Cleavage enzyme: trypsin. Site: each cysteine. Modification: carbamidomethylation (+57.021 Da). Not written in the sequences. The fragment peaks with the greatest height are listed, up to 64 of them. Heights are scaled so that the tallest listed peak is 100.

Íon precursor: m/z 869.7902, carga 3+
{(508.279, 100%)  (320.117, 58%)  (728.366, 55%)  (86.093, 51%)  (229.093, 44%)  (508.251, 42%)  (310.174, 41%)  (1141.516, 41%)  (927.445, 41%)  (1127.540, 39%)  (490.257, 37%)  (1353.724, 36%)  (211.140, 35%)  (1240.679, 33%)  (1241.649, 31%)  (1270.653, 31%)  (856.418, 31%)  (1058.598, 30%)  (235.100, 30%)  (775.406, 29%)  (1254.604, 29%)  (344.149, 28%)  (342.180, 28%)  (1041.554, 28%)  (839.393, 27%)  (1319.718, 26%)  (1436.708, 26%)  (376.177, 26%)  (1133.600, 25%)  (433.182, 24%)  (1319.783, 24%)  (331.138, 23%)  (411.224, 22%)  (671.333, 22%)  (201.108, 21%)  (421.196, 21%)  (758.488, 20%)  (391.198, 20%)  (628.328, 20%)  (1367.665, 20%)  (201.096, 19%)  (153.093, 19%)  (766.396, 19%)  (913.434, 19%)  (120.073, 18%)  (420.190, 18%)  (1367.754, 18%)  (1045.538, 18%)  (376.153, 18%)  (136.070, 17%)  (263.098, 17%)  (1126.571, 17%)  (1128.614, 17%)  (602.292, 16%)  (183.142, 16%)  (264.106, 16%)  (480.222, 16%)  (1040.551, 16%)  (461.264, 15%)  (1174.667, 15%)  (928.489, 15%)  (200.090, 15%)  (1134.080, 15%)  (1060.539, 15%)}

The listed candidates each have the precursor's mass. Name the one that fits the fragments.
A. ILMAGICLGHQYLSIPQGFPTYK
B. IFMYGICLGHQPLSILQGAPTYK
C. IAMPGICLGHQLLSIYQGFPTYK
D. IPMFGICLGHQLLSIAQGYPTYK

D. Matched fragment ions of the b and y series: 3 for A, 3 for B, 3 for C and 14 for D.

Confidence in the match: 99%
Fragment matches:
310.174,y2
411.224,y3
508.279,y4
671.333,y5
728.366,y6
856.418,y7
927.445,y8
1040.551,y9
1240.679,y11
1353.724,y12
1133.600,y20(2+)
342.180,b3
1126.571,b10
1254.604,b11
490.257,y4-H2O
839.393,y7-NH3
775.406,b14-H2O(2+)
1041.554,b19-H2O(2+)
420.190,int AQGY